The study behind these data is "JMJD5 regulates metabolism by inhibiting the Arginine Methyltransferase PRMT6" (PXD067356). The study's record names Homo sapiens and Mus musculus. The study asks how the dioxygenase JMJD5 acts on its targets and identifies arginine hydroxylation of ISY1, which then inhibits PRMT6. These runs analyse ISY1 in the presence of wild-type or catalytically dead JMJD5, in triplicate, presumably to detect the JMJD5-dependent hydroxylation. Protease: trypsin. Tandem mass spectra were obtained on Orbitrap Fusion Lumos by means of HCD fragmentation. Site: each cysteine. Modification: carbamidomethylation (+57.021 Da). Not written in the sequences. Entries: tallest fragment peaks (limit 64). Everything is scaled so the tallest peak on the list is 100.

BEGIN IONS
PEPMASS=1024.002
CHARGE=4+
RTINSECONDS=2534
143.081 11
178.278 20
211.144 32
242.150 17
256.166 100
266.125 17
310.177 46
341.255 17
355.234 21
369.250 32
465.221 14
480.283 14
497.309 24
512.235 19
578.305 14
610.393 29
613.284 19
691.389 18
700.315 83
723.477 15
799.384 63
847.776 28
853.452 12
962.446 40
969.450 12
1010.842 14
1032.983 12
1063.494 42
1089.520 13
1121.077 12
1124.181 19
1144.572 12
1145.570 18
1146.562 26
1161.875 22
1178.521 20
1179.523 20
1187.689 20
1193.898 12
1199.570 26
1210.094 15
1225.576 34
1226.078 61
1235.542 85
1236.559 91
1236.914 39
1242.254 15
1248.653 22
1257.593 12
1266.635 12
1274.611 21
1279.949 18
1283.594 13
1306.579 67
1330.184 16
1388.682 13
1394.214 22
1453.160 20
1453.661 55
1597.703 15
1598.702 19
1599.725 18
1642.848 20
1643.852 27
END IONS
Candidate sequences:
  AALLQLLAQHQPQDDPKR[+0.9840]EGGIDYQAGDTYVSTSDYK	tentative, 55%
  AALLQLLAQHQPQ[+0.9840]DDPKREGGIDYQAGDTYVSTSDYK	speculative, 15%
  something unlisted	speculative, 30%
Localization is not certain.
Ion assignments (first sequence):
310.18	y2
512.24	y4
613.28	y5
700.32	y6
799.38	y7
962.45	y8
1063.49	y9
1178.52	y10
1235.54	y11
1306.58	y12
1597.70	y14
1226.08	y22 2+
1283.59	y23 2+
1453.66	y26 2+
1124.18	y30 3+
1161.88	y31 3+
1199.57	y32 3+
1242.25	y33 3+
1279.95	y34 3+
143.08	b2
256.17	b3
369.25	b4
497.31	b5
610.39	b6
723.48	b7
1187.69	b11
1642.85	b15
1248.65	b23 2+
1330.18	b24 2+
1394.21	b25 2+
1010.84	b28 3+
480.28	b5-NH3
341.26	a4
242.15	internal-LQ
266.13	internal-QH
355.23	internal-LLQ
465.22	internal-AQHQ
1179.52	y10 M+1
1598.70	y14 M+1
1643.85	b15 M+1